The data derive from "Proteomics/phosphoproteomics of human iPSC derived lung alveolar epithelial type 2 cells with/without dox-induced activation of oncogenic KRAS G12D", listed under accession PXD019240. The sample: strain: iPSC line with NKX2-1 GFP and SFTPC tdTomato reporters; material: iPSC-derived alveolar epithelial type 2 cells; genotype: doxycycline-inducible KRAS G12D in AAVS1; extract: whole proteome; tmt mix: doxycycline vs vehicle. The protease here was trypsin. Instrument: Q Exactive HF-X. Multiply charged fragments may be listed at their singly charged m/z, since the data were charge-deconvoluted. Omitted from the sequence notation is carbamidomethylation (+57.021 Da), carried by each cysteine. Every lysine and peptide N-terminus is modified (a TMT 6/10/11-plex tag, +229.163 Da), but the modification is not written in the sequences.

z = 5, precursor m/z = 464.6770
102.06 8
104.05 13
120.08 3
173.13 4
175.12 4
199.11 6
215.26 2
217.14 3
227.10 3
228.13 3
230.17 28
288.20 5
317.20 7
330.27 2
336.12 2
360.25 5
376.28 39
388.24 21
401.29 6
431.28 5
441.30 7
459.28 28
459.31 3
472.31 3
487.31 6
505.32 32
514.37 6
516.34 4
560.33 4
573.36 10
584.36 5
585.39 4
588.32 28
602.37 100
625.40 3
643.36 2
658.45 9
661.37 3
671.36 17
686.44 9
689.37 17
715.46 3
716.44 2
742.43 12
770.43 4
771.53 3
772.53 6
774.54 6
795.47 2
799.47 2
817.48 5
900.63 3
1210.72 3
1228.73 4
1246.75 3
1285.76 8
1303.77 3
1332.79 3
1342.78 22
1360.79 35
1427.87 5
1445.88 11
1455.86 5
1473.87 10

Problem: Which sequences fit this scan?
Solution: SAAETVTKGGIMLPEK
How sure: 0.99

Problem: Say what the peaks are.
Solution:
imm(E) 102.06
imm(M) 104.05
int PE-CO 199.11
int PE 227.10
int GGI 228.13
tag ion 230.17
b1 317.20
a2 360.25
y1 376.28
b2 388.24
a3 431.28
int TK-H2O 441.30
b3 459.28
int TK 459.31
int KGG 472.31
y2-H2O 487.31
y2 505.32
int TKG 516.34
a4 560.33
int TKGG 573.36
y3-H2O 584.36
int KGGI 585.39
b4 588.32
y3 602.37
a5 661.37
b5-H2O 671.36
b5 689.37
y4 715.46
b6-H2O 770.43
b8-H2O 1228.73
b8 1246.75
b9-H2O 1285.76
b9 1303.77
a10 1332.79
b10-H2O 1342.78
b10 1360.79
a11 1445.88
b11-H2O 1455.86
b11 1473.87

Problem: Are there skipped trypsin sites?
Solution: The sequence shows 1: after K8.

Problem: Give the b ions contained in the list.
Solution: b1, b2, b3, b4, b5, b8, b9, b10 and b11.